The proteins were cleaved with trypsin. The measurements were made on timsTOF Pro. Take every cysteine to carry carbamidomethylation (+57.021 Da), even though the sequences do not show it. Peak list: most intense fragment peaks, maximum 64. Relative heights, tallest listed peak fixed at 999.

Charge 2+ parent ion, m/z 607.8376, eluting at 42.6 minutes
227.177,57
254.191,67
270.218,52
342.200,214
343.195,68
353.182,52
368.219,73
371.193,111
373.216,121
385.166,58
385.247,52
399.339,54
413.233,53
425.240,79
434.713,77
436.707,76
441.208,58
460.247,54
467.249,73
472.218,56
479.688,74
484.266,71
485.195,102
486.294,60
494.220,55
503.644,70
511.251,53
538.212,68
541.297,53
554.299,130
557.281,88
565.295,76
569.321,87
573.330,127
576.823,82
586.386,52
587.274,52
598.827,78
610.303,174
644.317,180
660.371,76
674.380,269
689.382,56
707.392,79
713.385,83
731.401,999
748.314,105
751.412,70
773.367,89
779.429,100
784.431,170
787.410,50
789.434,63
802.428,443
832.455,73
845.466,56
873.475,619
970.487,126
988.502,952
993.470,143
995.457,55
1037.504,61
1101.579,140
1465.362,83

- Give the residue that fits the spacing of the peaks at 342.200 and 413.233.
  A difference of 71.033 is observed; it matches alanine (A), residue mass 71.037.

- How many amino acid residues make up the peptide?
  It contains 12 residues.

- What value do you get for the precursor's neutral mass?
  Evaluating 2 × (m/z − 1.00728) gives 1213.661 Da.

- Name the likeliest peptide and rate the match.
  LLDAAGTSIPTR
Est. probability: 0.99

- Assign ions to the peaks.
  227.177 [b2]; 342.200 [b3]; 371.193 [LDAA internal]; 373.216 [y3]; 413.233 [b4]; 484.266 [b5]; 486.294 [y4]; 541.297 [b6]; 573.330 [y5]; 598.827 [parent-H2O 2+]; 674.380 [y6]; 713.385 [y7-H2O]; 731.401 [y7]; 784.431 [y8-H2O]; 802.428 [y8]; 873.475 [y9]; 970.487 [y10-H2O]; 988.502 [y10]; 1101.579 [y11]